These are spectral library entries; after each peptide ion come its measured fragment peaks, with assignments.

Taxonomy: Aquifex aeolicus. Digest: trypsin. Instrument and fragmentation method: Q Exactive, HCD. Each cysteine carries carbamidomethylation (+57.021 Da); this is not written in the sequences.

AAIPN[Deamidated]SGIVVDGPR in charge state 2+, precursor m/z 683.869
• 175.12 → 30 (y1);
• 180.10 → 14;
• 197.13 → 16;
• 199.11 → 11;
• 201.12 → 16;
• 211.14 → 17 (int IP);
• 213.09 → 57 (int PN[Deamidated]);
• 223.11 → 26;
• 235.14 → 26;
• 256.17 → 35 (b3);
• 263.14 → 35;
• 300.12 → 48 (int PN[Deamidated]S);
• 329.19 → 292 (y3);
• 339.13 → 15;
• 357.14 → 13 (int PN[Deamidated]SG);
• 358.14 → 12;
• 359.03 → 35;
• 376.15 → 18;
• 407.23 → 12;
• 429.09 → 25;
• 442.23 → 38;
• 444.22 → 28 (y4);
• 449.13 → 11;
• 470.23 → 45 (int PN[Deamidated]SGI);
• 501.27 → 14;
• 543.29 → 65 (y5);
• 547.29 → 49 (y11-H2O(2+));
• 551.28 → 14;
• 555.80 → 18;
• 556.29 → 999 (y11(2+));
• 569.30 → 31;
• 601.32 → 16;
• 612.84 → 24 (y12(2+));
• 625.29 → 13;
• 633.31 → 31;
• 642.36 → 134 (y6);
• 662.31 → 30;
• 668.36 → 19;
• 675.34 → 12;
• 675.83 → 13;
• 755.44 → 13 (y7);
• 762.38 → 18;
• 772.36 → 16;
• 783.39 → 99;
• 803.40 → 31;
• 812.46 → 80 (y8);
• 815.40 → 16;
• 865.43 → 12;
• 876.42 → 21;
• 879.41 → 42;
• 899.49 → 128 (y9);
• 928.49 → 17;
• 992.49 → 22;
• 996.52 → 14;
• 997.50 → 11 (y10-NH3);
• 1014.52 → 200 (y10);
• 1093.56 → 30 (y11-H2O);
• 1104.56 → 12;
• 1105.57 → 27;
• 1107.54 → 16;
• 1110.59 → 26;
• 1111.57 → 404 (y11);
• 1168.57 → 16;
• 1169.56 → 22
Confidence: 99%

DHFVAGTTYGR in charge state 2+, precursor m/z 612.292
• 175.12 → 205 (y1);
• 187.14 → 371;
• 215.14 → 224;
• 224.16 → 101;
• 225.10 → 146 (a2);
• 230.87 → 99;
• 236.07 → 118;
• 239.09 → 286;
• 253.09 → 999 (b2);
• 274.12 → 181;
• 285.01 → 139;
• 299.06 → 164;
• 301.06 → 126;
• 335.15 → 106;
• 355.07 → 574;
• 356.07 → 736;
• 357.07 → 795;
• 400.16 → 603 (b3);
• 420.99 → 119;
• 530.09 → 116;
• 619.31 → 102;
• 654.32 → 284 (y6);
• 706.33 → 113;
• 725.36 → 464 (y7);
• 806.38 → 156;
• 824.42 → 576 (y8);
• 894.49 → 106;
• 934.80 → 103;
• 971.49 → 571 (y9);
• 1008.49 → 267;
• 1009.47 → 124;
• 1102.80 → 102
Confidence: 99%

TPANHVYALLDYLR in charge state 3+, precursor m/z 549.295
• 171.11 → 71 (a2);
• 175.12 → 83 (y1);
• 183.11 → 20;
• 183.15 → 24;
• 199.11 → 29 (b2);
• 199.18 → 28;
• 201.12 → 25 (int LD-CO);
• 229.12 → 21 (int LD);
• 235.11 → 19 (int YA);
• 255.14 → 39;
• 256.20 → 47;
• 260.14 → 28;
• 261.12 → 38 (b5(2+));
• 271.18 → 28 (y2-NH3);
• 272.17 → 35;
• 279.10 → 18 (int DY);
• 288.20 → 30 (y2);
• 296.20 → 53;
• 302.17 → 92;
• 310.66 → 34 (b6(2+));
• 323.15 → 35 (int ANH);
• 324.19 → 225;
• 326.18 → 18;
• 327.67 → 20;
• 332.16 → 20;
• 341.67 → 42;
• 343.21 → 33;
• 377.19 → 52;
• 381.21 → 319;
• 392.20 → 66 (b7(2+));
• 418.71 → 19 (b8-H2O(2+));
• 420.20 → 56 (int PANH);
• 422.21 → 21 (int ANHV);
• 427.71 → 42 (b8(2+));
• 451.27 → 182 (y3);
• 466.30 → 38;
• 493.25 → 33 (a5);
• 503.24 → 38 (b5-H2O);
• 506.27 → 35;
• 519.27 → 55 (int PANHV);
• 521.25 → 91 (b5);
• 566.29 → 318 (y4);
• 586.30 → 22;
• 592.32 → 21 (a6);
• 602.30 → 18 (b6-H2O);
• 603.32 → 999;
• 620.31 → 77 (b6);
• 632.35 → 29;
• 645.35 → 27;
• 679.38 → 310 (y5);
• 682.32 → 22;
• 724.39 → 18 (y12(2+));
• 753.37 → 55;
• 772.91 → 42 (y13(2+));
• 773.42 → 90;
• 783.38 → 25 (b7);
• 792.46 → 141 (y6);
• 836.40 → 22 (b8-H2O);
• 854.42 → 99 (b8);
• 863.50 → 152 (y7);
• 866.45 → 39;
• 967.50 → 39 (b9);
• 1026.56 → 207 (y8);
• 1125.63 → 43 (y9)
Confidence: 99%

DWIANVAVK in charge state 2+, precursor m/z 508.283
• 157.13 → 23 (int IA-CO);
• 158.08 → 48;
• 159.09 → 86 (immonium W);
• 169.08 → 25;
• 170.06 → 35;
• 171.11 → 22 (int VA);
• 173.06 → 31;
• 175.12 → 66;
• 185.13 → 23 (int IA);
• 185.16 → 24;
• 186.09 → 60 (int AN);
• 186.12 → 24 (int NV-CO);
• 187.09 → 199;
• 197.13 → 21;
• 198.13 → 28;
• 201.12 → 29;
• 214.12 → 23 (int NV);
• 239.08 → 29;
• 242.15 → 20;
• 246.18 → 105 (y2);
• 256.11 → 90;
• 267.08 → 24;
• 272.17 → 27;
• 274.12 → 999 (a2);
• 284.10 → 293 (b2-H2O);
• 285.11 → 37;
• 285.16 → 159 (int ANV);
• 299.17 → 70 (int IAN);
• 301.11 → 24;
• 302.11 → 614 (b2);
• 317.22 → 147 (y3);
• 328.20 → 79;
• 339.16 → 48;
• 356.19 → 220 (int ANVA);
• 370.24 → 38;
• 384.22 → 34 (int NVAV);
• 385.26 → 86;
• 398.24 → 57 (int IANV);
• 415.20 → 24 (b3);
• 416.29 → 56 (y4);
• 420.99 → 22;
• 421.99 → 35;
• 424.25 → 19;
• 427.27 → 22;
• 438.23 → 45;
• 441.28 → 23;
• 442.26 → 41 (y8-NH3(2+));
• 450.75 → 36;
• 452.25 → 30;
• 455.26 → 72;
• 469.28 → 93;
• 498.80 → 70;
• 513.31 → 21;
• 530.33 → 117 (y5);
• 551.32 → 37;
• 555.34 → 37;
• 568.35 → 32;
• 601.37 → 692 (y6);
• 619.86 → 36;
• 626.40 → 48;
• 671.30 → 18;
• 714.45 → 759 (y7);
• 754.47 → 37;
• 903.50 → 19
Confidence: 99%

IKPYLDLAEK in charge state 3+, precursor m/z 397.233
• 155.08 → 88;
• 157.13 → 263;
• 173.09 → 220;
• 175.12 → 458;
• 185.13 → 210;
• 185.16 → 138;
• 187.14 → 125;
• 191.12 → 515;
• 197.13 → 112;
• 199.18 → 123;
• 201.12 → 481;
• 201.18 → 96;
• 215.14 → 128;
• 219.11 → 282;
• 219.15 → 111;
• 228.14 → 92;
• 229.12 → 255;
• 229.92 → 138;
• 233.13 → 347;
• 233.16 → 677;
• 235.11 → 87;
• 240.14 → 115;
• 247.11 → 103;
• 258.14 → 369 (y2-H2O);
• 261.12 → 272;
• 271.69 → 652;
• 276.16 → 319 (y2);
• 278.15 → 162;
• 288.20 → 999;
• 293.22 → 232;
• 294.18 → 155;
• 300.16 → 112;
• 322.19 → 101;
• 343.21 → 118;
• 344.15 → 126;
• 344.66 → 266;
• 347.19 → 831 (y3);
• 365.70 → 172;
• 369.85 → 208;
• 380.18 → 186;
• 393.69 → 117;
• 403.23 → 166;
• 417.21 → 403;
• 430.70 → 214;
• 459.25 → 311;
• 460.28 → 352 (y4);
• 489.24 → 366;
• 502.22 → 187;
• 514.25 → 105;
• 524.25 → 86;
• 532.27 → 662;
• 538.81 → 196 (y9(2+));
• 557.30 → 150 (y5-H2O);
• 568.22 → 157;
• 575.31 → 596 (y5);
• 593.34 → 130;
• 617.33 → 304;
• 645.35 → 459;
• 688.30 → 649;
• 730.42 → 107 (b6);
• 759.35 → 633;
• 851.45 → 177 (y7);
• 860.40 → 330;
• 948.50 → 179 (y8)
Confidence: 99%